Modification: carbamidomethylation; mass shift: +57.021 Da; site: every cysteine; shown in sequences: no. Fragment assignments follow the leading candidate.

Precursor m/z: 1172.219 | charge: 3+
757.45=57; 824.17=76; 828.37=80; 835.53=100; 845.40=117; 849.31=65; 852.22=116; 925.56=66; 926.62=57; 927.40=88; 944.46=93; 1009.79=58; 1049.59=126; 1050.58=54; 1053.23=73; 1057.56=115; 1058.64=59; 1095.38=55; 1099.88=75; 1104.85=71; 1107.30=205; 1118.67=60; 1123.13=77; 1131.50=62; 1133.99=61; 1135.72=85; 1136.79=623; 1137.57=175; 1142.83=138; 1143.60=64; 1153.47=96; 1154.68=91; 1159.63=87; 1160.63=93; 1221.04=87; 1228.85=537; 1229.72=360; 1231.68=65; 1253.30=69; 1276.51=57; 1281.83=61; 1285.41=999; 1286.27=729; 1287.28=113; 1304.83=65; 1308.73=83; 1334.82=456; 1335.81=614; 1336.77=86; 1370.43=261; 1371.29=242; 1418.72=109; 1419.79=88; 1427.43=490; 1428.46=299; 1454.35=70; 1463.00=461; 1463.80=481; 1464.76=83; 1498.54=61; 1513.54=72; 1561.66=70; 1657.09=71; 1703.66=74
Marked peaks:
* 835.53 = y7
* 1135.72 = y10
* 1335.81 = y25^2+
* 1463.80 = y28^2+
* 1513.54 = y29^2+
* 845.40 = b9
* 944.46 = b10
* 1057.56 = b11
* 1118.67 = y10-NH3
* 1418.72 = y13-H2O
* 828.37 = b9-NH3
* 927.40 = b10-NH3
* 1058.64 = b11 13C
Candidates, best first:
1. AESSDVANAVLDGADCVM(+15.99)LSGETAKGDYPLESVK, probability 0.90
Formula: C146H236N38O58S2; Theoretical neutral mass: 3513.6127 Da; Bond coverage: 7 of 33; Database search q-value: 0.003; Order not fixed by the main ion series: A1-D5, A7-A9, D12-A24, K25-D27, Y28-K34

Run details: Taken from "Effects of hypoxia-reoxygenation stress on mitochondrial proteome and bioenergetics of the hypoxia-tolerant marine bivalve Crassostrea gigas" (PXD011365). The sample was prepared from Magallana gigas. Sample conditions: material: gill mitochondria; extract: phosphoprotein-enriched mitochondrial proteins. Digestion: trypsin. MS2 resolution: low (0.5 m/z tolerance).